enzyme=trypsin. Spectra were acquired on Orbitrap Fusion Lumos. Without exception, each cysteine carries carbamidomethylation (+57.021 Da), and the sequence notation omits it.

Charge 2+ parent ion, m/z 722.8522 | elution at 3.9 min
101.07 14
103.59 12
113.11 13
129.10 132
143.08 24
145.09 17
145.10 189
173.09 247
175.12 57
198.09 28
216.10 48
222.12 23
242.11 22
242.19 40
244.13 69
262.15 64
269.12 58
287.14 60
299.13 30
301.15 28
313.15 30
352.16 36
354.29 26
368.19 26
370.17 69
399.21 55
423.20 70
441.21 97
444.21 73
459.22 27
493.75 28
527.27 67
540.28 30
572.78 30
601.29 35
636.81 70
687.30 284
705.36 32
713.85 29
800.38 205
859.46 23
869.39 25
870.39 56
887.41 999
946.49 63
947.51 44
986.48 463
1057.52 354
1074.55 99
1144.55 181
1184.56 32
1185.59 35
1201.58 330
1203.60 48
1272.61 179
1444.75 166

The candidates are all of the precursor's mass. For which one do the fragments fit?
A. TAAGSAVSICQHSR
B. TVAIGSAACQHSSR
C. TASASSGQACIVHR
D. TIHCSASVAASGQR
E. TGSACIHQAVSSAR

Best fit: A
b and y ions matched in the spectrum: 21 for A, 2 for B, 5 for C, 1 for D and 1 for E.

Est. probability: 99%
Ion assignments:
- y7+, 887.41
- y8+, 986.48
- y9+, 1057.52
- y11+, 1201.58
- y5+, 687.30
- b2+, 173.09
- y6+, 800.38
- a2+, 145.10
- y10+, 1144.55
- y12+, 1272.61
- b6-H2O+, 441.21
- y7++, 444.21
- y12++, 636.81
- b5-H2O+, 370.17
- b3+, 244.13
- y4+, 527.27
- y2+, 262.15
- internal AAGS, 287.14
- y1+, 175.12
- y7-NH3+, 870.39
- y3+, 399.21
- internal AGS, 216.10
- y11++, 601.29
- y11-NH3+, 1184.56
- b7-H2O+, 540.28
- y10++, 572.78
- precursor-H2O++, 713.85
- y8++, 493.75
- internal AGS-H2O, 198.09
- b4+, 301.15
- b6+, 459.22
- y7-H2O+, 869.39
- internal AA, 143.08
- imm(Q), 101.07